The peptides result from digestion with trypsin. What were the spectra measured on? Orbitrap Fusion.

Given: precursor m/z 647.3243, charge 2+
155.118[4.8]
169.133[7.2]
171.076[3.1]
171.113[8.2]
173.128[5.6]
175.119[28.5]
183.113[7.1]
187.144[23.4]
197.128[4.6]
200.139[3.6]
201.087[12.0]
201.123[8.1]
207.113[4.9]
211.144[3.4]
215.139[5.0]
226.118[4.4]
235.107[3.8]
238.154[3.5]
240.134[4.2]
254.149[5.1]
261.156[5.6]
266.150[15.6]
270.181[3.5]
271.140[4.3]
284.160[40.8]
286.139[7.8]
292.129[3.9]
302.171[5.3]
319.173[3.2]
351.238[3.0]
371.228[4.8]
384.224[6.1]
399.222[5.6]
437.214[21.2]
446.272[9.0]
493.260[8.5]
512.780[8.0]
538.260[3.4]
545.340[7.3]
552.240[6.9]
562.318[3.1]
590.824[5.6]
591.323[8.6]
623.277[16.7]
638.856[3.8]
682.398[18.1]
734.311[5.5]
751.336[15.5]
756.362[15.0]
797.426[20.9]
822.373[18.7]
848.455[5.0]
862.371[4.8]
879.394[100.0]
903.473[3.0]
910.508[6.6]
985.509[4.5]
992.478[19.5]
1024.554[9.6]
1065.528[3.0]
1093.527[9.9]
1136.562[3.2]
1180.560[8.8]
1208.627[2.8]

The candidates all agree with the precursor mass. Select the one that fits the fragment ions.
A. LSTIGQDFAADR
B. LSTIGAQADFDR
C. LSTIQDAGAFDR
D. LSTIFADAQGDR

Option B: LSTIGAQADFDR.

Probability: 99%
Marked peaks:
173.128	a2
175.119	y1
183.113	b2-H2O
187.144	internal TI-CO
197.128	internal TI-H2O
201.123	b2
215.139	internal TI
271.140	internal AQA
284.160	b3-H2O
302.171	b3
437.214	y3
538.260	y10-H2O^2
552.240	y4
623.277	y5
734.311	y6-NH3
751.336	y6
822.373	y7
862.371	y8-NH3
879.394	y8
992.478	y9
1093.527	y10
1180.560	y11
Probably co-isolated: LGVNIDHVATVR (2+), giving b2 171.113, b3 270.181, b4 384.224, y4 446.272, y5 545.340, y6 682.398, y7 797.426, y8 910.508, y9 1024.554